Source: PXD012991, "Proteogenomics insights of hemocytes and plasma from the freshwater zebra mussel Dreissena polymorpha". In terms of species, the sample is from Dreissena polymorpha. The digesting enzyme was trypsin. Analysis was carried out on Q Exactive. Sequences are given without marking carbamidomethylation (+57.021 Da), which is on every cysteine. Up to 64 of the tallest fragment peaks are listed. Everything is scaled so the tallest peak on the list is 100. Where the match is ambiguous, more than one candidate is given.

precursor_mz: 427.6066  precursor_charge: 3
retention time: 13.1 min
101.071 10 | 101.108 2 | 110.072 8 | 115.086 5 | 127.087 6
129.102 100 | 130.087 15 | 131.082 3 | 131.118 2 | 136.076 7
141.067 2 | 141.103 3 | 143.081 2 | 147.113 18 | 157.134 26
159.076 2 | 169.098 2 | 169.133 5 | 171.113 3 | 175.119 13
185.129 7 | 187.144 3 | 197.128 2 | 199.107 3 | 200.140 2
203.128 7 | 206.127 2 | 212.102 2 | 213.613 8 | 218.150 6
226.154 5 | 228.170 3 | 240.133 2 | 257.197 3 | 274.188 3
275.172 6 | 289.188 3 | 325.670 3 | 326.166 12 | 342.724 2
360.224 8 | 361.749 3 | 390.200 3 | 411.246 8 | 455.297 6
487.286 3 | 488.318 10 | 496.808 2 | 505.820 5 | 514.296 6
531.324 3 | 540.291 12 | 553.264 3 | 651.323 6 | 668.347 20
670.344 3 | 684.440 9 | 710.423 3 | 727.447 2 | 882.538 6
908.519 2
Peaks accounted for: {"129.102": "y1-H2O", "147.113": "y1", "130.087": "y1-NH3", "488.318": "y5", "684.440": "y7", "360.224": "y4", "218.150": "y2", "882.538": "y9", "455.297": "internal KKPT", "127.087": "b2-H2O^2", "115.086": "a1", "505.820": "y10^2", "289.188": "y3", "200.140": "b3^2", "342.724": "y7^2", "101.108": "imm. K", "143.081": "b1"}
Top hit: (carb)-VKKPTPVKAAAK (35%); VK(carb)KPTPVKAAAK (30%); VKK(carb)PTPVKAAAK (20%)
These differ only in where the modification sits.
Taxon: Dreissena polymorpha; Neutral mass: 1279.798 Da